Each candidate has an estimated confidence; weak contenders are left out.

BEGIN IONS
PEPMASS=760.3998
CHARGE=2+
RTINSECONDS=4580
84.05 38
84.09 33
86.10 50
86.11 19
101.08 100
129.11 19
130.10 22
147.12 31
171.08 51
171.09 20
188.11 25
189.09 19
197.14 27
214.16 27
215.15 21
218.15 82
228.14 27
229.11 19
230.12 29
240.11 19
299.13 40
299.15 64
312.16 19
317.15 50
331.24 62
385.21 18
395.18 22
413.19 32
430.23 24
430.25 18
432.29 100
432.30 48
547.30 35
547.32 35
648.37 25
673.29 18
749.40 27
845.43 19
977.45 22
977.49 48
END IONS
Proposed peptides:
1. STQLLNNTTN[Deamidated]TLAK 0.95
Modifications: deamidation on N10 | Chemical formula: C63H110N18O25 | Error: -2.6 ppm | Share of listed intensity explained: 37% | Bonds covered: 9 of 13 | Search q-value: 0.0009 | Measured neutral mass: 1518.785 Da
Fragment matches: 432.29 -> y4 | 218.15 -> y2 | 331.24 -> y3 | 317.15 -> b3 | 977.49 -> y9 | 299.13 -> b3-H2O | 547.30 -> y5 | 749.40 -> y7 | 648.37 -> y6 | 430.23 -> b4 | 845.43 -> y8-H2O

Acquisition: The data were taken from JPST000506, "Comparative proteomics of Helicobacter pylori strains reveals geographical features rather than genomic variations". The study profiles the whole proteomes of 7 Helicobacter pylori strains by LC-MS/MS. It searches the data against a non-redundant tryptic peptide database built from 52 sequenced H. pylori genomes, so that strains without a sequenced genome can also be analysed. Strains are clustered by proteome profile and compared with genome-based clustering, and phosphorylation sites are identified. The sample: organism: Helicobacter pylori. Protein cleavage by trypsin.